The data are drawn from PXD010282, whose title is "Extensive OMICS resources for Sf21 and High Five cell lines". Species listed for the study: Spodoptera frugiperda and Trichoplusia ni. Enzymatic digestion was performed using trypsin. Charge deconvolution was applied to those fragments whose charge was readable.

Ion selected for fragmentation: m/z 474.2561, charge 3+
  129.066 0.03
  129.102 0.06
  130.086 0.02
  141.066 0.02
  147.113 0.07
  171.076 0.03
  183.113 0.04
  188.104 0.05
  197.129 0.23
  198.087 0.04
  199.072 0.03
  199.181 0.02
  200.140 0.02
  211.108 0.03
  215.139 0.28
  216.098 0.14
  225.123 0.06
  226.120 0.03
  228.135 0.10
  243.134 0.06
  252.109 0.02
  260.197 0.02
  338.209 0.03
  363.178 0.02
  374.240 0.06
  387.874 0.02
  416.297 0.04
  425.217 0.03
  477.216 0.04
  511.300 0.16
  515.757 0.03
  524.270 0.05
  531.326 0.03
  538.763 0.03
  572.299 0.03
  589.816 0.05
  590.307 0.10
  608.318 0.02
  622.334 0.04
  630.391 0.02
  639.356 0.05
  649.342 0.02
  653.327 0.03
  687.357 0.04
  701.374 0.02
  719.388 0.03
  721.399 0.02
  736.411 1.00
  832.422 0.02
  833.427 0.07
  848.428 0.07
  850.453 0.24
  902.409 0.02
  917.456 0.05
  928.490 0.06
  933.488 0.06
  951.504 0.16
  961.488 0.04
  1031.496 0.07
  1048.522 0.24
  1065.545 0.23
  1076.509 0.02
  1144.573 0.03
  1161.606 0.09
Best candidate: ELLNTNPQHNLK [confident]
PTMs: none | Formula: C61H101N19O20 | Monoisotopic mass: 1419.7470 Da | Intensity explained: 75% | Bonds covered: 10 of 11 | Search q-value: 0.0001 | From protein: Exosome complex component 10 homolog (LOC113502926, A0A7E5WIJ7) | Residues: 726-737 | Precursor neutral mass: 1419.746 Da | Stretches of unproven order: E1-L2
Identified fragments:
  129.066 0.03 (none)
  129.102 0.06 (y1-H2O+)
  130.086 0.02 (y1-NH3+)
  141.066 0.02 (none)
  147.113 0.07 (y1+)
  171.076 0.03 (none)
  183.113 0.04 (none)
  188.104 0.05 (internal NT-CO)
  197.129 0.23 (none)
  198.087 0.04 (internal NT-H2O)
  199.072 0.03 (none)
  199.181 0.02 (none)
  200.140 0.02 (internal LN-CO)
  211.108 0.03 (none)
  215.139 0.28 (a2+)
  216.098 0.14 (internal NT)
  225.123 0.06 (b2-H2O+)
  226.120 0.03 (internal PQ)
  228.135 0.10 (internal LN)
  243.134 0.06 (b2+)
  252.109 0.02 (internal HN)
  260.197 0.02 (y2+)
  338.209 0.03 (b3-H2O+)
  363.178 0.02 (internal PQH)
  374.240 0.06 (y3+)
  387.874 0.02 (none)
  416.297 0.04 (none)
  425.217 0.03 (none)
  477.216 0.04 (none)
  511.300 0.16 (y4+)
  515.757 0.03 (b9-NH3++)
  524.270 0.05 (b9++)
  531.326 0.03 (none)
  538.763 0.03 (none)
  572.299 0.03 (none)
  589.816 0.05 (y10++)
  590.307 0.10 (internal PQHNL)
  608.318 0.02 (none)
  622.334 0.04 (y5-NH3+)
  630.391 0.02 (none)
  639.356 0.05 (y5+)
  649.342 0.02 (none)
  653.327 0.03 (none)
  687.357 0.04 (none)
  701.374 0.02 (none)
  719.388 0.03 (y6-NH3+)
  721.399 0.02 (none)
  736.411 1.00 (y6+)
  832.422 0.02 (none)
  833.427 0.07 (y7-NH3+)
  848.428 0.07 (none)
  850.453 0.24 (y7+)
  902.409 0.02 (none)
  917.456 0.05 (none)
  928.490 0.06 (none)
  933.488 0.06 (y8-H2O+)
  951.504 0.16 (y8+)
  961.488 0.04 (none)
  1031.496 0.07 (none)
  1048.522 0.24 (y9-NH3+)
  1065.545 0.23 (y9+)
  1076.509 0.02 (none)
  1144.573 0.03 (none)
  1161.606 0.09 (y10-NH3+)